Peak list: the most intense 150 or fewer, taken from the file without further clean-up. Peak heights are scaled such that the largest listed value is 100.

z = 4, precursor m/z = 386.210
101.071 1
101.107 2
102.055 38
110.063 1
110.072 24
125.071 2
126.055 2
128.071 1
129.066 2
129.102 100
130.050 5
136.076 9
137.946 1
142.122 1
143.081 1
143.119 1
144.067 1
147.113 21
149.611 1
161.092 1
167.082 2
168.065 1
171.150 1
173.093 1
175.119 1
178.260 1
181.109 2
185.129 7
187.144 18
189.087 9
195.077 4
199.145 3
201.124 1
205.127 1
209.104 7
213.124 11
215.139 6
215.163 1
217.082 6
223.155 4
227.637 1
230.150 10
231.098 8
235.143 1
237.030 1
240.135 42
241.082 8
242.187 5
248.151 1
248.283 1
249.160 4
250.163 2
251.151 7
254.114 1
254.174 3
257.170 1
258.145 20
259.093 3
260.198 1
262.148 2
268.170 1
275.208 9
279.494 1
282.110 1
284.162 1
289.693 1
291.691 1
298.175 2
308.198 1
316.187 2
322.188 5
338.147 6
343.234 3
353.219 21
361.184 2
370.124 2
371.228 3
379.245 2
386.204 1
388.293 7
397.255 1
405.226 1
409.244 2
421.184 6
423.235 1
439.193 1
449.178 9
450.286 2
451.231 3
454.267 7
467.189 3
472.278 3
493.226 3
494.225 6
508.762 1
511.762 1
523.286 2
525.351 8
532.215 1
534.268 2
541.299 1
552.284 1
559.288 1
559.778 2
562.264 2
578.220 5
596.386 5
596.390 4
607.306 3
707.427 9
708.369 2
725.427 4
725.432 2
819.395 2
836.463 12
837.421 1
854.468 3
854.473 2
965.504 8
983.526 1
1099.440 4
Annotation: 147.11 is y1, 275.21 is y2, 388.29 is y3, 525.35 is y4, 596.39 is y5, 725.43 is y6, 854.47 is y7, 983.53 is y8, 258.15 is b2, 371.23 is b3, 472.28 is b4, 707.43 is y6-18, 836.46 is y7-18, 965.50 is y8-18, 240.14 is b2-18, 353.22 is b3-18, 454.27 is b4-18, 541.30 is b5-18, 129.10 is a1, 230.15 is a2, 343.23 is a3, 161.09 is TS-28 internal, 181.11 is AH-28 internal, 187.14 is TL-28 internal, 189.09 is TS internal, 209.10 is AH internal, 215.14 is TL internal, 217.08 is SE internal, 223.16 is HL-28 internal, 231.10 is EE-28 internal, 241.08 is EE-18 internal, 242.19 is LK internal, 251.15 is HL internal, 259.09 is EE internal, 298.18 is TLT-18 internal, 316.19 is TLT internal, 322.19 is AHL internal, 338.15 is EAH internal, 379.25 is HLK internal, 450.29 is AHLK internal, 451.23 is EAHL internal, 467.19 is EEAH internal, 101.11 is imm K, 102.06 is imm E, 110.07 is imm H
ID: [+57.0215]-VTLTSEEEAHLKK
Conf.: more likely than not
Lower-ranked matches: none

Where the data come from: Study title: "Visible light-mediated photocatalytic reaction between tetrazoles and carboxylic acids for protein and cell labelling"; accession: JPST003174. Sample conditions: material: aldolase protein. Digestion: trypsin. Ions fragmented via HCD.